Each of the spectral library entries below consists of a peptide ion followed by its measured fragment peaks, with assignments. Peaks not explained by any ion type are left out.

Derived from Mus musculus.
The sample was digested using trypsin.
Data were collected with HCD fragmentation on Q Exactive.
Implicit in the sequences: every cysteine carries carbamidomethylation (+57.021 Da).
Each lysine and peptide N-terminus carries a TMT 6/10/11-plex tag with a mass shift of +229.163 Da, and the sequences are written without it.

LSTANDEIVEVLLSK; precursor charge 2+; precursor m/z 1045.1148
201.124 5 LS internal
229.119 4 VE internal
230.171 100 intact tag
245.077 8 DE internal
315.260 24 a1
343.255 30 b1
376.276 32 y1
430.287 16 b2
463.309 41 y2
503.339 8 a3
513.325 4 b3-18
531.335 14 b3
576.393 22 y3
602.372 12 b4
689.477 18 y4
716.415 8 b5
788.545 6 y5
831.442 31 b6
917.590 7 y6
960.484 30 b7
1016.657 7 y7
1036.603 5 precursor-17^2+
1073.570 16 b8
1172.636 5 b9
1301.677 6 b10
1400.750 6 b11
Reliability: secure

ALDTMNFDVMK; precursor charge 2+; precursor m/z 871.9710
120.081 13 imm F
230.171 100 intact tag
273.213 20 a1
301.208 28 b1
376.276 43 y1
386.296 5 a2
414.292 11 b2
507.317 15 y2
529.320 37 b3
606.386 13 y3
630.366 12 b4
721.407 2 y4
733.413 4 a5
761.405 3 b5
875.450 5 b6
1137.550 8 b8
Reliability: secure

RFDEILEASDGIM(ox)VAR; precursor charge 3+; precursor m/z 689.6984
120.081 5 imm F
158.093 2 y1-17
175.119 8 y1
193.640 14 b1^2+
229.130 2 y2-17
230.170 3 intact tag
243.134 3 EI internal
267.173 3 b2^2+
324.687 100 b3^2+
386.271 3 b1
389.209 12 b4^2+
428.262 4 y4-64
445.751 3 b5^2+
502.294 3 b6^2+
516.315 3 b2-17
566.815 4 b7^2+
598.368 18 y6-64
631.341 3 b3-17
648.367 7 b3
703.364 2 b10^2+
713.394 2 y7-64
760.383 3 b4-17
777.409 2 b4
800.427 4 y8-64
871.464 5 y9-64
1000.505 3 y10-64
1355.719 5 y13-64
Reliability: probable